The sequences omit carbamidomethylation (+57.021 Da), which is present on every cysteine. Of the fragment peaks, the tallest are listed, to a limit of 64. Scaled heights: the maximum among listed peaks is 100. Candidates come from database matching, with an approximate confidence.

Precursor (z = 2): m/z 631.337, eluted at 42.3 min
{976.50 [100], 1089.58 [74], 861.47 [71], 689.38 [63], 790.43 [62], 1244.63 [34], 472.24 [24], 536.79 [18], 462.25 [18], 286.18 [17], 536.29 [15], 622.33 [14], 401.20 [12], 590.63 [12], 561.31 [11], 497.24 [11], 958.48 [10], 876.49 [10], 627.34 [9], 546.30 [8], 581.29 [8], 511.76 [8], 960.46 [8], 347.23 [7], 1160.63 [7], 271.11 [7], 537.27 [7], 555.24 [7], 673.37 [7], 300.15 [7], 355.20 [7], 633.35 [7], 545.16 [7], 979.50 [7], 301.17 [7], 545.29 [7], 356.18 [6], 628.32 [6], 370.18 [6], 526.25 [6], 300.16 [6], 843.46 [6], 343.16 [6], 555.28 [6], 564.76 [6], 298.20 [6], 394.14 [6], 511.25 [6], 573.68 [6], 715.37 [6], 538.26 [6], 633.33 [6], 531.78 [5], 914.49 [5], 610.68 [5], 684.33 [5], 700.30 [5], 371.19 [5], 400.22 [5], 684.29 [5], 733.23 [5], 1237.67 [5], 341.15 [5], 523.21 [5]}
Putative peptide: TALDATQVDSLK - 99%
Chemical formula: C53H92N14O21
Theoretical neutral mass: 1260.6561 Da
Matched intensity: 64%
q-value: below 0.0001
Residues the ladder does not order: Q7-V8, S10-K12
What each peak is:
976.50 → y9+
1089.58 → y10+
861.47 → y8+
689.38 → y6+
790.43 → y7+
472.24 → b5+
536.79 → y10-H2O++ isotope
462.25 → y4+
286.18 → b3+
536.29 → y10-H2O++
622.33 → prec-H2O++
401.20 → b4+
958.48 → y9-H2O+
347.23 → y3+
1160.63 → y11+
300.15 → internal ALD
545.29 → y10++
843.46 → y8-H2O+
343.16 → internal QVD
555.28 → b6-H2O+
371.19 → internal ALDA
400.22 → internal ATQV

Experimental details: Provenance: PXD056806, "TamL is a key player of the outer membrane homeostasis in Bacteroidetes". Taxonomy: Flavobacterium johnsoniae. Experimental condition: medium: CYE medium. Proteins were digested with trypsin. The instrument was timsTOF Pro.